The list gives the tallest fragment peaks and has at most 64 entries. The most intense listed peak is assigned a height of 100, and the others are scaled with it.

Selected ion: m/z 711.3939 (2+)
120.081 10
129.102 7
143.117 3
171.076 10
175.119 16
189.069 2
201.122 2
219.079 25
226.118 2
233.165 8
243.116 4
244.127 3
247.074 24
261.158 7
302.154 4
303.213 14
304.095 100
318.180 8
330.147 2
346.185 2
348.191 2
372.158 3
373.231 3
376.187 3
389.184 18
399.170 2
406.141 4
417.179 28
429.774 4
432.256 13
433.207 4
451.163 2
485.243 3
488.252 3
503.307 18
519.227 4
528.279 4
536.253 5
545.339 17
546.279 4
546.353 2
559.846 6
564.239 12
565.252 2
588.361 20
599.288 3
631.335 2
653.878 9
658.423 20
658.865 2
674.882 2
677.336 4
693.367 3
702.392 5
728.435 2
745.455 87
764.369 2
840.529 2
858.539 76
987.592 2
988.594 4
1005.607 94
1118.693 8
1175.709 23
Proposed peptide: DMGLFLSLIEKR
Assignment confidence: 0.99
Modified residues: none | Molecular formula: C64H108N16O18S | Monoisotopic mass: 1420.7748 Da | Backbone bonds with an ion: 11 of 11 | Precursor neutral mass: 1420.773 Da
Fragment ions: {"120.08": "imm(F)", "175.12": "y1", "189.07": "internal MG", "201.12": "internal LS", "219.08": "a2", "233.17": "internal LF-CO", "247.07": "b2", "261.16": "internal LF", "302.15": "internal MGL", "303.21": "y2", "304.10": "b3", "318.18": "internal GLF", "348.19": "internal FLS", "373.23": "y6^2", "389.18": "a4", "399.17": "b4-H2O", "417.18": "b4", "429.77": "y7^2", "432.26": "y3", "503.31": "y8^2", "545.34": "y4", "559.85": "y9^2", "588.36": "y10^2", "653.88": "y11^2", "658.42": "y5", "677.34": "b6", "702.39": "prec-H2O^2", "728.44": "y6-NH3", "745.46": "y6", "764.37": "b7", "840.53": "y7-H2O", "858.54": "y7", "987.59": "y8-H2O", "1005.61": "y8", "1118.69": "y9", "1175.71": "y10"}

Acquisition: MS/MS fragmentation: HCD. Origin: chemical peptide synthesis.